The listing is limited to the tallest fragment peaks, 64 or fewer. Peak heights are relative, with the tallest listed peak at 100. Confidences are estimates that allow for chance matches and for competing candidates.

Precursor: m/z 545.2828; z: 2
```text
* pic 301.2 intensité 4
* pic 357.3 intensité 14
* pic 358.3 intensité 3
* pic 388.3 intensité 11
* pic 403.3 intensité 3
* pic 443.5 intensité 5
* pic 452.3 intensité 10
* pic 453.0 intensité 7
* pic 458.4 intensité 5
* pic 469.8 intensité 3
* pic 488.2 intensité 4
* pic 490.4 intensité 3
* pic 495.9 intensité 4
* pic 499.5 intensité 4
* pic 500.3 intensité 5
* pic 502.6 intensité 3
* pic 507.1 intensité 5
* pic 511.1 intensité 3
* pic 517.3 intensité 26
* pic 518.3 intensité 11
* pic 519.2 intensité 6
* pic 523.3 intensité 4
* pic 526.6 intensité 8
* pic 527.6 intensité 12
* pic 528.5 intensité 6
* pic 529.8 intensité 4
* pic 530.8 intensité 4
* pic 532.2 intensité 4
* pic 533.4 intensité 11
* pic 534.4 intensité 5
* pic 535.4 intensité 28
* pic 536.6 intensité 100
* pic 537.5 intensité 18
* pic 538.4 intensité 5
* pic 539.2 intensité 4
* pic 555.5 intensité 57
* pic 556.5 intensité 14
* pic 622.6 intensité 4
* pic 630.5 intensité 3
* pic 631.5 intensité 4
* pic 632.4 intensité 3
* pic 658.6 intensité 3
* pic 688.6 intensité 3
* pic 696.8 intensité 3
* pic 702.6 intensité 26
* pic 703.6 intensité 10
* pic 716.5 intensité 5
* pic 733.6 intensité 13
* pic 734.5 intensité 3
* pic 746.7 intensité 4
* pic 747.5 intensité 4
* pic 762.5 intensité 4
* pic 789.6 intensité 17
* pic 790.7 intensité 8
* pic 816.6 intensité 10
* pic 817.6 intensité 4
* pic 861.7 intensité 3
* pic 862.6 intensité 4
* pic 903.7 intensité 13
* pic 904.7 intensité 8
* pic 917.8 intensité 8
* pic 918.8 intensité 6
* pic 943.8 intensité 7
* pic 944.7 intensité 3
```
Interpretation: DANSFPTPLK
ID confidence: 0.99
PTMs: none
Chemical formula: C49H76N12O16
Calculated mass: 1088.5502 Da
Error: +0.8 ppm
Bonds covered: 7 of 9
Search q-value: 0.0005
Protein's organism: Selaginella moellendorffii
Observed mass: 1088.551 Da
Fragment matches: 357.3 y3, 458.4 y4, 555.5 y5, 702.6 y6, 789.6 y7, 903.7 y8, 301.2 b3, 388.3 b4, 535.4 b5, 733.6 b7, 943.8 b9, 517.3 b5-H2O, 716.5 b7-NH3, 536.6 precursor-H2O++, 358.3 y3 isotope, 556.5 y5 isotope, 703.6 y6 isotope, 734.5 b7 isotope, 790.7 y7 isotope, 904.7 y8 isotope, 944.7 b9 isotope

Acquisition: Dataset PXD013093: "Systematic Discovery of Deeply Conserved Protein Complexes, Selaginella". Source species: Selaginella moellendorffii. Experimental condition: run type: fraction series; material: green tissue; extract: native protein extract, size exclusion chromatography; fraction: SEC fraction 23. Proteolysis: trypsin. Measured on Orbitrap Fusion Lumos. MS2 resolution: low (0.5 m/z tolerance).